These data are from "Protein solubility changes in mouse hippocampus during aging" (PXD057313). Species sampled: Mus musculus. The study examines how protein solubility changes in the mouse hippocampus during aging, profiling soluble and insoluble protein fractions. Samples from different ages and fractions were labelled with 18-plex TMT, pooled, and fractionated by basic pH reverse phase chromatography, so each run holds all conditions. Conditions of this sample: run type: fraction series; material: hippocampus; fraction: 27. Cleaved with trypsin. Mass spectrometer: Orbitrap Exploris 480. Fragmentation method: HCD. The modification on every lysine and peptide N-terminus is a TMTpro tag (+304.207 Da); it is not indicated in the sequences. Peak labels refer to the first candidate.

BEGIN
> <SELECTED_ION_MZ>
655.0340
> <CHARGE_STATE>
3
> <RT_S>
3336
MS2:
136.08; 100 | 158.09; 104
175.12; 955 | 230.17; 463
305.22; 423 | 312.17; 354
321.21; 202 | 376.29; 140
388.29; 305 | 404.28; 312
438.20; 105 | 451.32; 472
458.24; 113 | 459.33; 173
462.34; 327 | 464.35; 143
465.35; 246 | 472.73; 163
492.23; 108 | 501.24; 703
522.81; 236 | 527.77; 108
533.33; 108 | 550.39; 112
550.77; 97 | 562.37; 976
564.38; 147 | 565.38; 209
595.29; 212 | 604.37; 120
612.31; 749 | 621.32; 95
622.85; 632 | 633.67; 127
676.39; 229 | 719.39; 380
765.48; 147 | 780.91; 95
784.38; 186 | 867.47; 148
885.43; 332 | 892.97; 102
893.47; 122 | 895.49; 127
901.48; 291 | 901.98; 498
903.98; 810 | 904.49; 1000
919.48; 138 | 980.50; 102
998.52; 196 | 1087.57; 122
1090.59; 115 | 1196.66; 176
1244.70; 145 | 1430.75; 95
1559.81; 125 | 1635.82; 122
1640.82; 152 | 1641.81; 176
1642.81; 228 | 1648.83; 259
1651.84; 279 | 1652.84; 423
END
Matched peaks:
* 175.12 = y1 +R
* 458.24 = y4 +PAD
* 612.31 = y6 +PG
* 522.81 = y7^2+ +K
* 1244.70 = y9 +AE
* 622.85 = y9^2+
* 1430.75 = y11 +AD
* 1559.81 = y12 +E
* 404.28 = b1 +V
* 533.33 = b2 +E
* 604.37 = b3 +A
* 719.39 = b4 +D
* 919.48 = b6 +AE
* 676.39 = b7^2+ +K
* 158.09 = y1-NH3
* 595.29 = y6-NH3
* 376.29 = a1
* 438.20 = int(PGPAD)
* 305.22 = tag ion
Best candidate: VEADAEKPGPADR (firm)
Modifications: only the fixed ones
Elemental formula: C72[13C]14H141N19[15N]4O28
Mass error: +6.8 ppm
Matched intensity: 31%
Backbone bonds with an ion: 8 of 12
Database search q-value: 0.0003
From protein: Rho guanine nucleotide exchange factor 1 (Arhgef1, Q61210)